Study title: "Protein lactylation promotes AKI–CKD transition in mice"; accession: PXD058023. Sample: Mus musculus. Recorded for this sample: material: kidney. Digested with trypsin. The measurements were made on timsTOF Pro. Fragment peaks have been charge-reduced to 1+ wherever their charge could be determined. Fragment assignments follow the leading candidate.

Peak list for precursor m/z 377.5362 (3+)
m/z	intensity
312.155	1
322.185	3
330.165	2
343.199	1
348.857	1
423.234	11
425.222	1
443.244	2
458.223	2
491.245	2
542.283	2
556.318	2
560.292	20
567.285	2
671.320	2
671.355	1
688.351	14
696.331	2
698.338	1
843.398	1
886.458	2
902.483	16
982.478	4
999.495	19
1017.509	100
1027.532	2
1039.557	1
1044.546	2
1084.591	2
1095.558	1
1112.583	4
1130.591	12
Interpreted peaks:
y2 +FR	322.185
y3 +T	423.234
y4 +H	560.292
y5 +Q	688.351
y6 +K(hib)	902.483
y7 +D	1017.509
b3 +LDK(hib)	443.244
y4-H2O	542.283
y5-NH3	671.320
y7-H2O	999.495
precursor	1130.591
internal DK(hib)	330.165
internal K(hib)Q	343.199
internal DK(hib)Q	458.223
Best hit: LDK(hib)QHTFR
Probability correct: 0.90
Modifications: hydroxyisobutyrylation on K3 | Explained intensity: 86% | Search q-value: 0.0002 | Source protein: Eukaryotic translation initiation factor 3 subunit B (Eif3b, Q8JZQ9) | Protein positions: 244-251 | Organism: Mus musculus | Stretches of unproven order: F7-R8